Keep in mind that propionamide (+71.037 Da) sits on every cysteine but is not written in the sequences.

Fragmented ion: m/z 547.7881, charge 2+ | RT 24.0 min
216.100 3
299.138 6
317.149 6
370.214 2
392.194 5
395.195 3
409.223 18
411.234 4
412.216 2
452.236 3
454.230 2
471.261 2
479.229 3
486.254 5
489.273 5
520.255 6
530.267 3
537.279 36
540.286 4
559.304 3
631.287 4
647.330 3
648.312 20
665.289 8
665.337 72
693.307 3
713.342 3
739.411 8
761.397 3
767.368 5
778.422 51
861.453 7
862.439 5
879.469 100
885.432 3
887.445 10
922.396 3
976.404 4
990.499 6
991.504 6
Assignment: SQTLQQFSR
Reliability: near certain
Calculated monoisotopic mass: 1093.5516 Da; Precursor error: +9.2 ppm; Share of listed intensity explained: 81%; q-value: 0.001; From protein: Spectrin alpha chain, non-erythrocytic 1 (SPTAN1, Q13813); Cleavage: one end was not made by the enzyme; Stretches of unproven order: S1-Q2, F7-R9
Marked peaks: 216.100: b2, 299.138: b3-H2O, 317.149: b3, 392.194: y3-NH3, 409.223: y3, 412.216: b4-H2O, 471.261: internal-QTLQ, 520.255: y4-NH3, 537.279: y4, 647.330: y5-H2O, 648.312: y5-NH3, 665.337: y5, 761.397: y6-NH3, 778.422: y6, 861.453: y7-H2O, 862.439: y7-NH3, 879.469: y7, 990.499: y8-NH3, 991.504: y8-NH3 iso1

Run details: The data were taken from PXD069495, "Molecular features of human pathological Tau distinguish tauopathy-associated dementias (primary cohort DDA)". The sample was sourced from Homo sapiens. Experimental condition: material: cerebral cortex; clinical group: Alzheimer disease; extract: sarkosyl-insoluble fraction. The enzyme used for digestion was trypsin. MS instrument: timsTOF Pro.